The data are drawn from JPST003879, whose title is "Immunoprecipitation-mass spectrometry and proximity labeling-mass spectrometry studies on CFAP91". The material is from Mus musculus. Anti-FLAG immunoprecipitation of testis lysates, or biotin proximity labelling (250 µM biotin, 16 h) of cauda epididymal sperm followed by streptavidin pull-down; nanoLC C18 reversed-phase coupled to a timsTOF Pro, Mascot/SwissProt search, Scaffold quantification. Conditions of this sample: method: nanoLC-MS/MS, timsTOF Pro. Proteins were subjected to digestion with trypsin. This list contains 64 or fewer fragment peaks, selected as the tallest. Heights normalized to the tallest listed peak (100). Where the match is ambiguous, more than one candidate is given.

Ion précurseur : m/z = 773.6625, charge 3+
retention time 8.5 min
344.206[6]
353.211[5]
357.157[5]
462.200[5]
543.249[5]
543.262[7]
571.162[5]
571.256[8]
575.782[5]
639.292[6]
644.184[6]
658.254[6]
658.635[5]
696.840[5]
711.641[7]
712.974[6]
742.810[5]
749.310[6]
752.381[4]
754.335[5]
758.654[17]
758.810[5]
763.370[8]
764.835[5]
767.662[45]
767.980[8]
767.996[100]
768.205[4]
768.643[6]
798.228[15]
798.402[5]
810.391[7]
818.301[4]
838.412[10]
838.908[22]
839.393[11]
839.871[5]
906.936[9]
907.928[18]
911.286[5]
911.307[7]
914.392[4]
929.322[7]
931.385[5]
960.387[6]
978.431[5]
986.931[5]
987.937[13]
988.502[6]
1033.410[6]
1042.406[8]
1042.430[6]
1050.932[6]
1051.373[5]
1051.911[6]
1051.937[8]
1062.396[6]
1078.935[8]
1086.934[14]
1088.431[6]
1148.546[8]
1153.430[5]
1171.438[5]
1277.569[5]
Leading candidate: [Carbamidomethyl]-EC[Carbamidomethyl]C[Carbamidomethyl]HGDLLEC[Carbamidomethyl]ADDRAELAK
Confidence: possible, 55%
Other contenders: E[Carbamidomethyl]C[Carbamidomethyl]C[Carbamidomethyl]HGDLLEC[Carbamidomethyl]ADDRAELAK (unlikely, 25%); EC[Carbamidomethyl]C[Carbamidomethyl]H[Carbamidomethyl]GDLLEC[Carbamidomethyl]ADDRAELAK (unlikely, 10%)
From protein: Albumin (Alb, P07724)
Observed mass: 2317.966 Da
Peak assignments (top candidate):
| m/z | ion |
|---|---|
| 344.206 | y6++ |
| 639.292 | y11++ |
| 644.184 | b4 |
| 711.641 | y18+++ |
| 752.381 | y13++ |
| 767.662 | precursor-H2O+++ |
| 767.996 | precursor-NH3+++ |
| 798.228 | b6-H2O |
| 838.412 | y15++ |
| 906.936 | y16++ |
| 911.307 | b7-H2O |
| 929.322 | b7 |
| 978.431 | y17-NH3++ |
| 986.931 | y17++ |
| 988.502 | y9 |
| 1042.406 | b8 |
| 1086.934 | b18++ |
| 1148.546 | y10 |
| 1153.430 | b9-H2O |
| 1171.438 | b9 |
| 1277.569 | y11 |